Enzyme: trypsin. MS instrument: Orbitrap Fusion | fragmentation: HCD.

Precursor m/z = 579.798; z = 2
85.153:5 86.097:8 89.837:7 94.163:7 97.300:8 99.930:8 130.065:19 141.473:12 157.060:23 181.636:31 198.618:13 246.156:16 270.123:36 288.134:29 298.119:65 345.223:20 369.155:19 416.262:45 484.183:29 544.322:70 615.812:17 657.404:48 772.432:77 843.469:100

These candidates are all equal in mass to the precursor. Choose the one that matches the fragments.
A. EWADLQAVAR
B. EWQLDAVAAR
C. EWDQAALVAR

The answer is A, EWADLQAVAR.

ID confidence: secure, 99%
Fragment annotation: [(86.097, "imm. L/I"), (246.156, "y2"), (288.134, "a2"), (298.119, "b2-H2O"), (345.223, "y3"), (369.155, "b3-H2O"), (416.262, "y4"), (484.183, "b4-H2O"), (544.322, "y5"), (657.404, "y6"), (772.432, "y7"), (843.469, "y8")]